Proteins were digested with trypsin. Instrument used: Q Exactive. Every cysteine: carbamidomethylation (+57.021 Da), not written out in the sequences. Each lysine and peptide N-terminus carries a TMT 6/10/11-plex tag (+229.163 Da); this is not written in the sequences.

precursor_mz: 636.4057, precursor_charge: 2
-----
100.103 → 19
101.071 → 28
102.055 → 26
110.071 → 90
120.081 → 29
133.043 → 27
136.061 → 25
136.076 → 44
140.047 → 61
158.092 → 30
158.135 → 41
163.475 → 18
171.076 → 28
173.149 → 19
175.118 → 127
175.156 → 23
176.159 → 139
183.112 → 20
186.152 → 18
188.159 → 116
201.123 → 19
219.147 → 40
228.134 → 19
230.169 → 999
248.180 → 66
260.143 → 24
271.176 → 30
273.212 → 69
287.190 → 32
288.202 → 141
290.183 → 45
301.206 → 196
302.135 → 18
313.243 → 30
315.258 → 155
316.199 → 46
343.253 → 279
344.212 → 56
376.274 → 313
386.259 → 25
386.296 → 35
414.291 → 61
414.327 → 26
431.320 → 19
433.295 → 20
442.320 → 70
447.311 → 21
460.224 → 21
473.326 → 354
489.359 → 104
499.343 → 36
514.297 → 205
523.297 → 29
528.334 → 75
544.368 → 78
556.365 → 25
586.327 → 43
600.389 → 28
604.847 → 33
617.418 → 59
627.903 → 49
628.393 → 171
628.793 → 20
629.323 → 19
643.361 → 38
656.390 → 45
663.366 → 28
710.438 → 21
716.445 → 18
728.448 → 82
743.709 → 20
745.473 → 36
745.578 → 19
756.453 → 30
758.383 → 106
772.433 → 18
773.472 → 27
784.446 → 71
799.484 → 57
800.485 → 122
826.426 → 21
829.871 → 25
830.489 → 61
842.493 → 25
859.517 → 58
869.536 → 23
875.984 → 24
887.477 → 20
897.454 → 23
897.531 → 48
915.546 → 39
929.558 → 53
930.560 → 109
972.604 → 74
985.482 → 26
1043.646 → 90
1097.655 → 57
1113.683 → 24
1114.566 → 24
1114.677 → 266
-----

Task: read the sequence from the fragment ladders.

Converting the precursor at m/z 636.4057 (2+) to neutral mass gives 1270.797 Da.

Beginning at water plus a proton (19.018), read the y ions from the C-terminus:
y1 376.274: +357.256 = K(+229.16)
y2 473.326: +97.052 = P
y3 544.368: +71.042 = A
y5 716.445: +172.077 = a mass that would fit A + T
y6 773.472: +57.027 = G
y7 830.489: +57.017 = G
y8 929.558: +99.069 = V
From the end of the y ladder to the whole peptide (MH+): 342.25 = L/I with the terminal +229.16

b ladder, starting at 1.007 for a proton, read from the N-terminus:
b1 343.253: +342.246 = L/I with the terminal +229.16
b2 442.320: +99.067 = V
b3 499.343: +57.023 = G
b4 556.365: +57.022 = G
b6 728.448: +172.083 = a mass that would fit A + T
b7 799.484: +71.036 = A
Final b -> MH+ less water: 454.31 = a mass that would fit K(+229.16) + P

From these steps alone: LVGG(172.083 Da)APK. L stands for leucine or isoleucine, which have the same mass.

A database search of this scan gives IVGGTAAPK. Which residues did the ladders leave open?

TA weighs 172.085, for the gap of 172.083.
The peptide's calculated mass is 1270.801 Da.

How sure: high
What each peak is:
- 376.274: y1
- 473.326: y2
- 544.368: y3
- 716.445: y5
- 773.472: y6
- 830.489: y7
- 929.558: y8
- 343.253: b1
- 442.320: b2
- 499.343: b3
- 556.365: b4
- 728.448: b6
- 799.484: b7
- 710.438: b6-H2O
- 315.258: a1
- 414.327: a2
- 230.169: cleaved tag